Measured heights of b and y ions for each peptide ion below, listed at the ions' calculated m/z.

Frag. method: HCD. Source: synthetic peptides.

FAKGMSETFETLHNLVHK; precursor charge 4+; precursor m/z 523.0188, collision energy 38
	1090.600(0.16) <y(9)>
	961.558(0.24) <y(8)>
	860.510(0.25) <y(7)>
	852.392(0.06) <b(8)>
	751.344(0.24) <b(7)>
	747.426(0.63) <y(6)>
	669.862(0.17) <y(11)(2+)>
	622.302(0.34) <b(6)>
	619.338(0.43) <y(10)(2+)>
	610.367(0.62) <y(5)>
	545.804(0.20) <y(9)(2+)>
	535.270(0.20) <b(5)>
	496.324(0.26) <y(4)>
	481.283(0.20) <y(8)(2+)>
	430.759(0.23) <y(7)(2+)>
	404.229(0.22) <b(4)>
	383.240(0.20) <y(3)>
	374.217(0.44) <y(6)(2+)>
	284.172(1.00) <y(2)>
	219.113(0.24) <b(2)>
	192.124(0.06) <y(3)(2+)>
	147.113(0.63) <y(1)>

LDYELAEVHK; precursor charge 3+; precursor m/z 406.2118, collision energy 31
	825.446(0.65) <y(7)>
	696.404(0.99) <y(6)>
	583.320(1.00) <y(5)>
	521.224(0.23) <b(4)>
	512.283(0.42) <y(4)>
	494.759(0.10) <y(8)(2+)>
	413.227(0.03) <y(7)(2+)>
	392.182(0.16) <b(3)>
	383.240(0.37) <y(3)>
	348.706(0.07) <y(6)(2+)>
	292.164(0.10) <y(5)(2+)>
	284.172(0.80) <y(2)>
	256.645(0.03) <y(4)(2+)>
	229.118(0.34) <b(2)>
	147.113(0.41) <y(1)>

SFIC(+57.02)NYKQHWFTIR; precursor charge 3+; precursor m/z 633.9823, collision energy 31
	1392.717(0.02) <y(10)>
	1278.674(0.03) <y(9)>
	1178.541(0.02) <b(9)>
	1115.611(0.07) <y(8)>
	1041.482(0.02) <b(8)>
	987.516(0.14) <y(7)>
	913.424(0.01) <b(7)>
	906.954(0.01) <y(13)(2+)>
	859.457(0.22) <y(6)>
	833.420(0.67) <y(12)(2+)>
	776.878(1.00) <y(11)(2+)>
	756.348(0.02) <b(11)(2+)>
	722.398(0.31) <y(5)>
	696.862(0.31) <y(10)(2+)>
	639.841(0.13) <y(9)(2+)>
	589.774(0.03) <b(9)(2+)>
	558.309(0.10) <y(8)(2+)>
	536.319(0.31) <y(4)>
	430.232(0.07) <y(6)(2+)>
	389.251(0.09) <y(3)>
	348.192(0.04) <b(3)>
	288.203(0.03) <y(2)>
	235.108(0.50) <b(2)>
	175.119(0.14) <y(1)>

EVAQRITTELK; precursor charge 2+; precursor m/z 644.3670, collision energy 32
	1141.621(0.35) <b(10)>
	1059.616(0.17) <y(9)>
	1028.537(1.00) <b(9)>
	988.579(0.04) <y(8)>
	899.495(0.13) <b(8)>
	860.520(0.04) <y(7)>
	798.447(0.09) <b(7)>
	704.419(0.04) <y(6)>
	697.399(0.05) <b(6)>
	591.335(0.06) <y(5)>
	584.315(0.07) <b(5)>
	579.846(0.15) <y(10)(2+)>
	530.311(0.12) <y(9)(2+)>
	514.772(0.05) <b(9)(2+)>
	494.793(0.03) <y(8)(2+)>
	490.287(0.08) <y(4)>
	450.251(0.02) <b(8)(2+)>
	428.214(0.01) <b(4)>
	399.727(0.01) <b(7)(2+)>
	389.239(0.05) <y(3)>
	300.155(0.02) <b(3)>
	260.197(0.66) <y(2)>
	229.118(0.11) <b(2)>
	147.113(0.54) <y(1)>

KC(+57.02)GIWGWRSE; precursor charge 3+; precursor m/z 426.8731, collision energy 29
	820.374(0.08) <y(6)>
	702.339(0.03) <b(6)>
	645.318(0.02) <b(5)>
	634.294(1.00) <y(5)>
	577.273(0.29) <y(4)>
	459.238(0.45) <b(4)>
	410.690(0.03) <y(6)(2+)>
	391.194(0.21) <y(3)>
	346.154(0.04) <b(3)>
	323.163(0.04) <b(5)(2+)>
	317.651(0.05) <y(5)(2+)>
	289.140(0.06) <y(4)(2+)>
	289.133(0.06) <b(2)>
	235.092(0.04) <y(2)>
	148.060(0.26) <y(1)>

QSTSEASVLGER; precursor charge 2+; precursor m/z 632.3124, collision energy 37
	1135.559(0.27) <y(11)>
	1048.527(0.53) <y(10)>
	947.479(0.52) <y(9)>
	860.447(0.39) <y(8)>
	731.405(1.00) <y(7)>
	660.367(0.65) <y(6)>
	573.336(0.22) <y(5)>
	474.267(0.36) <y(4)>
	361.183(0.33) <y(3)>
	317.146(0.04) <b(3)>
	304.162(0.02) <y(2)>
	216.098(0.13) <b(2)>
	175.119(0.38) <y(1)>

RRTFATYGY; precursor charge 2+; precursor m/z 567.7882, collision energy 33
	978.468(0.06) <y(8)>
	953.495(0.07) <b(8)>
	896.474(0.05) <b(7)>
	733.410(0.05) <b(6)>
	721.319(0.02) <y(6)>
	632.363(0.04) <b(5)>
	561.326(0.05) <b(4)>
	503.214(0.04) <y(4)>
	477.251(0.67) <b(8)(2+)>
	448.741(0.45) <b(7)(2+)>
	402.166(0.22) <y(3)>
	367.209(0.42) <b(6)(2+)>
	316.685(0.10) <b(5)(2+)>
	313.210(0.08) <b(2)>
	281.166(0.07) <b(4)(2+)>
	239.103(1.00) <y(2)>
	182.081(0.67) <y(1)>

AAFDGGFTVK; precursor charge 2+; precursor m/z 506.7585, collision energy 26
	941.473(0.10) <y(9)>
	870.436(1.00) <y(8)>
	866.404(0.01) <b(9)>
	767.336(0.01) <b(8)>
	723.367(0.97) <y(7)>
	608.340(0.66) <y(6)>
	551.319(0.06) <y(5)>
	494.297(0.02) <y(4)>
	471.240(0.05) <y(9)(2+)>
	435.721(0.55) <y(8)(2+)>
	405.177(0.05) <b(4)>
	362.187(0.01) <y(7)(2+)>
	347.229(0.04) <y(3)>
	290.150(0.07) <b(3)>
	246.181(0.03) <y(2)>
	147.113(0.05) <y(1)>
	143.081(0.38) <b(2)>

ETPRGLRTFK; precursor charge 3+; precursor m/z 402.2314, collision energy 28
	721.436(0.04) <y(6)>
	551.330(0.01) <y(4)>
	538.322(0.28) <y(9)(2+)>
	529.791(0.54) <b(9)(2+)>
	487.798(1.00) <y(8)(2+)>
	456.257(0.07) <b(8)(2+)>
	439.272(0.03) <y(7)(2+)>
	405.733(0.02) <b(7)(2+)>
	395.229(0.01) <y(3)>
	361.221(0.02) <y(6)(2+)>
	294.181(0.01) <y(2)>
	231.098(0.05) <b(2)>
	147.113(0.12) <y(1)>